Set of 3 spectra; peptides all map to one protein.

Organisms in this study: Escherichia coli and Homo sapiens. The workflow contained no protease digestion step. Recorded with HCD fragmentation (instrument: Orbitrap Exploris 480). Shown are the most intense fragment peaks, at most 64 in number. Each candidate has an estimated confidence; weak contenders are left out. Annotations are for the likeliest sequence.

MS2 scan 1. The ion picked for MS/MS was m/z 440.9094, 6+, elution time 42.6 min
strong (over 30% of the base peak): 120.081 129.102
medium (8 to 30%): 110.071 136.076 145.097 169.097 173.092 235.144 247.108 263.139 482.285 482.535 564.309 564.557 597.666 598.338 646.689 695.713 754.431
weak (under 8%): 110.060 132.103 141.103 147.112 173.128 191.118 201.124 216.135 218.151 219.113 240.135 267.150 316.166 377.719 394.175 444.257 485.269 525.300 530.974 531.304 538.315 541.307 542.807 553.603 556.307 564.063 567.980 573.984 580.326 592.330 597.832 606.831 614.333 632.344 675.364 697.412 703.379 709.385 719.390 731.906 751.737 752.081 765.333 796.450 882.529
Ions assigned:
* 147.11 = y1 +K
* 598.34 = y5
* 697.41 = y6 +V
* 754.43 = y7 +G
* 377.72 = y7(2+)
* 882.53 = y8 +K
* 542.81 = y10(2+) +AM
* 606.83 = y11(2+) +Q
* 675.36 = y12(2+) +H
* 731.91 = y13(2+) +L
* 530.97 = y14(3+) +K
* 573.98 = y15(3+) +E
* 597.67 = y16(3+) +A
* 646.69 = y17(3+) +F
* 695.71 = y18(3+) +F
* 719.39 = y19(3+) +A
* 751.74 = y20(3+) +P
* 173.09 = b2 +AT
* 485.27 = b5 +SKP
* 556.31 = b6 +A
* 703.38 = b7 +F
* 129.10 = y1-18
* 580.33 = y5-18
* 597.83 = y11-18(2+)
* 145.10 = a2
* 141.10 = internal PA-28
* 169.10 = internal PA
* 191.12 = internal AF-28
* 216.14 = internal SK
* 219.11 = internal AF
* 316.17 = internal PAF
* 444.26 = internal KPAF
* 110.07 = H immonium
* 120.08 = F immonium
* 531.30 = y14(3+)+i
First choice: ATSKPAFFAEKLHQAMKGVGTRHK (prob. 99%)

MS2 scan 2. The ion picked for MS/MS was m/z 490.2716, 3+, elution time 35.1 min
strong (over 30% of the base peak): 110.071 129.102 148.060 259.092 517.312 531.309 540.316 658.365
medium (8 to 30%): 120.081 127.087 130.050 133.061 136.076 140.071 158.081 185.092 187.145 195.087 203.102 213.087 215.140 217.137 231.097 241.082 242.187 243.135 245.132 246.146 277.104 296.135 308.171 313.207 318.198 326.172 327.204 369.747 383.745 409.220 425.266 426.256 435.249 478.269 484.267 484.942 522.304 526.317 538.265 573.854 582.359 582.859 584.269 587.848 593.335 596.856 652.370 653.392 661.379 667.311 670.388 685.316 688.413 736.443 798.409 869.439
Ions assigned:
* 148.06 = y1 +E
* 277.10 = y2 +E
* 584.27 = y5 +GHL
* 685.32 = y6 +T
* 798.41 = y7 +L
* 869.44 = y8 +A
* 670.39 = y12(2+)
* 231.10 = b2 +ET
* 540.32 = b10(2+)
* 596.86 = b11(2+) +L
* 661.38 = b12(2+) +E
* 130.05 = y1-18
* 259.09 = y2-18
* 667.31 = y6-18
* 213.09 = b2-18
* 326.17 = b3-18
* 582.36 = b5-18
* 653.39 = b6-18
* 327.20 = b6-18(2+)
* 383.75 = b7-18(2+)
* 531.31 = b10-18(2+)
* 587.85 = b11-18(2+)
* 652.37 = b12-18(2+)
* 203.10 = a2
* 484.27 = precursor-18(3+)
* 187.15 = internal TL-28
* 195.09 = internal GH
* 215.14 = internal TL
* 242.19 = internal LK
* 243.14 = internal LE
* 296.14 = internal TGH
* 308.17 = internal GHL
* 409.22 = internal LTGH
* 110.07 = H immonium
First choice: ETLKKALTGHLEE (prob. 99%)

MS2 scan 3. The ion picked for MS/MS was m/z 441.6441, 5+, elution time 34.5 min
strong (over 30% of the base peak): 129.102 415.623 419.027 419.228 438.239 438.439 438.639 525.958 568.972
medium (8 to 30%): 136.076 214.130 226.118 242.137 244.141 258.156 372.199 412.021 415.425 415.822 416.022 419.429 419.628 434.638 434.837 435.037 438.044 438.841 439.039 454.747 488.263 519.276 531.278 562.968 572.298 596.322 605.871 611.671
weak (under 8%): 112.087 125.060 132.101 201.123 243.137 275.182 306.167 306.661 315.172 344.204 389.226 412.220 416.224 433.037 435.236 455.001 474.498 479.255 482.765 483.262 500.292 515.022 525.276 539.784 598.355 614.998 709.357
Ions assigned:
* 132.10 = y1 +L
* 709.36 = y5
* 482.77 = y7(2+) +RV
* 539.78 = y8(2+) +N
* 596.32 = y9(2+) +I
* 488.26 = y11(3+) +RD
* 525.96 = y12(3+) +I
* 568.97 = y13(3+) +E
* 611.67 = y14(3+) +K
* 258.16 = b2 +RT
* 372.20 = b3 +N
* 500.29 = b4 +K
* 315.17 = b5(2+) +E
* 243.14 = y2-18
* 531.28 = y8-17(2+)
* 483.26 = b4-17
* 242.14 = b4-17(2+)
* 306.17 = b5-18(2+)
* 306.66 = b5-17(2+)
* 344.20 = a3
* 438.04 = precursor-18(5+)
* 438.24 = precursor-17(5+)
* 112.09 = R-17 immonium
* 136.08 = Y immonium
* 438.44 = precursor-17(5+)+i
* 438.64 = precursor-17(5+)+2i
* 438.84 = precursor-17(5+)+3i
First choice: RTNKEIRDINRVYREEL (prob. 99%)

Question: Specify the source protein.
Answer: Annexin A1 (ANXA1, P04083, Homo sapiens).

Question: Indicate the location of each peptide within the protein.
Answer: ETLKKALTGHLEE (94-106), RTNKEIRDINRVYREEL (144-160), ATSKPAFFAEKLHQAMKGVGTRHK (271-294).

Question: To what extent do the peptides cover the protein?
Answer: Coverage = 54/346 residues = 16%.